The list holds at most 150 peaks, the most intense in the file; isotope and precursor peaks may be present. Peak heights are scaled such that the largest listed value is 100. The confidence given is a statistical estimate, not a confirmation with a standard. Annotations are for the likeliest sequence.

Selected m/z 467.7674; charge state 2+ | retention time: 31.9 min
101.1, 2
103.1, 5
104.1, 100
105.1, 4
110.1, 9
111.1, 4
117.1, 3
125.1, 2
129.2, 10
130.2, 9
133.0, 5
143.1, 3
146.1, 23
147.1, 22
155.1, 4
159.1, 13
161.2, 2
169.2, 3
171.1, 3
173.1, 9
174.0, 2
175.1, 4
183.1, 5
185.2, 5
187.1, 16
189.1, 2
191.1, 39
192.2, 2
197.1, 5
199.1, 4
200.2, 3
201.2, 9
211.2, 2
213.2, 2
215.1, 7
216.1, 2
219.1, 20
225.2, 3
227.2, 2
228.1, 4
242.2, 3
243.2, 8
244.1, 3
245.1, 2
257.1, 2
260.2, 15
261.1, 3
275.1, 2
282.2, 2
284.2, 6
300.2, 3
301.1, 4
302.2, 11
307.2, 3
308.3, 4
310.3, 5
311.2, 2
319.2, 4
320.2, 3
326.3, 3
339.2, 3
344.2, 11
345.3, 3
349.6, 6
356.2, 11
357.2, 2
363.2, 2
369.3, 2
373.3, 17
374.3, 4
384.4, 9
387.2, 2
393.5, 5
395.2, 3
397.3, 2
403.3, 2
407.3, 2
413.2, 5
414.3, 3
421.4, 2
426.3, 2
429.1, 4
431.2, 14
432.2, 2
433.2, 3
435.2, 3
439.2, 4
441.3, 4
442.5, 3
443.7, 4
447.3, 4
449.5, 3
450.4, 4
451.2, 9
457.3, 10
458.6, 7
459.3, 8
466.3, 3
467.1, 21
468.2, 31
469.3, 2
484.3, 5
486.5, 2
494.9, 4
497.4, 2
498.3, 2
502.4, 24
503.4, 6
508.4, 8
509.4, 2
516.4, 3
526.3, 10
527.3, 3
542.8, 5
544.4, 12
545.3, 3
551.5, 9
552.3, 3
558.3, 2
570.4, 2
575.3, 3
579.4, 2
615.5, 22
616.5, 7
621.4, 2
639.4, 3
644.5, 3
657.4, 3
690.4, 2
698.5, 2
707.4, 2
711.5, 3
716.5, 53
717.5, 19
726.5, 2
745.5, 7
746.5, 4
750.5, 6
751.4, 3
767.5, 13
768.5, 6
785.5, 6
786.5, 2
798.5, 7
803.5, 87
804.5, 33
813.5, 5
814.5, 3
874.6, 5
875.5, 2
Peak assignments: y1 (147.1); y2 (260.2); y3 (373.3); y4 (502.4); y5 (615.5); y6 (716.5); y7 (803.5); b2 (219.1); b4 (433.2); y1-H2O (129.2); y2-NH3 (243.2); y3-NH3 (356.2); y4-H2O (484.3); y6-H2O (698.5); y7-H2O (785.5); b2-H2O (201.2); b3-H2O (302.2); b5-H2O (544.4); b6-H2O (657.4); a2 (191.1); y3-NH3 isotope (357.2); y3 isotope (374.3); y4 isotope (503.4); b5-H2O isotope (545.3); y5 isotope (616.5); y6 isotope (717.5); y7 isotope (804.5)
Suggested sequence: MSTIELLK [confident, 99%]
PTMs: none
Elemental formula: C41H75N9O13S
Precursor mass error: -0.3 ppm
Share of listed intensity explained: 40%
Bond coverage: 7 of 7
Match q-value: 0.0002

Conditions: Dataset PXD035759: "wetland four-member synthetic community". Sample conditions: organism: Ruminiclostridium cellulolyticum + Desulfovibrio vulgaris + Methanospirillum hungatei + Methanosaeta concilii; strain: H10 + Hildenborough + JF-1 + GP6; material: cells (quad-culture cell pellet); medium: modified VM medium with 10 g/L cellulose. Proteins were proteolysed with trypsin. Fragmentation: HCD; instrument: LTQ Orbitrap Elite. Expect fragment mass errors of up to 0.5 m/z.